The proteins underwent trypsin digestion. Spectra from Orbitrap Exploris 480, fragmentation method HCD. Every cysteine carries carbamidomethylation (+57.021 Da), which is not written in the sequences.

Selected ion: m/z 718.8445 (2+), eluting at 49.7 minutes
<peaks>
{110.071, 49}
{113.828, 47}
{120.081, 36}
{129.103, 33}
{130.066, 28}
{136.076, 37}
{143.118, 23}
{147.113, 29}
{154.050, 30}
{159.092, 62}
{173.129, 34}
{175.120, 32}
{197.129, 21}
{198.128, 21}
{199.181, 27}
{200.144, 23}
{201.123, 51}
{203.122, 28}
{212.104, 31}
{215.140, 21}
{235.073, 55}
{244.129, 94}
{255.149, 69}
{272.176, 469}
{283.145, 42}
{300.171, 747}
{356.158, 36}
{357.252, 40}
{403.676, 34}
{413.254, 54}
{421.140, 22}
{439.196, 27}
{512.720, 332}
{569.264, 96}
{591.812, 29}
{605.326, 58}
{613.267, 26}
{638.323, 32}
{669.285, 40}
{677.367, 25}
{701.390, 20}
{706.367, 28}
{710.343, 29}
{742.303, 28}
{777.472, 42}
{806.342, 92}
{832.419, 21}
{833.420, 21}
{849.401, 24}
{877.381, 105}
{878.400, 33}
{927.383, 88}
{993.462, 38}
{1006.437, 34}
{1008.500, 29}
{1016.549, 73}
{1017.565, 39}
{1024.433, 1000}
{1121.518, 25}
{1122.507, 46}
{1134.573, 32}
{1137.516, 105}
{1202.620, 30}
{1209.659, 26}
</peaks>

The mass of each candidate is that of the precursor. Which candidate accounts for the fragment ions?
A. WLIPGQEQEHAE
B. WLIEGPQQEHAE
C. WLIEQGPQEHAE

Selected: A, WLIPGQEQEHAE. Count of matched b and y ions: 10 for A, 8 for B and 8 for C.

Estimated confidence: 0.99
What each peak is: {"110.07": "imm. H", "159.09": "imm. W", "272.18": "a2", "300.17": "b2", "356.16": "y3", "413.25": "b3", "512.72": "y9++", "569.26": "y10++", "613.27": "y5", "669.29": "internal-PGQEQE", "742.30": "y6", "927.38": "y8", "1006.44": "y9-H2O", "1024.43": "y9", "1137.52": "y10"}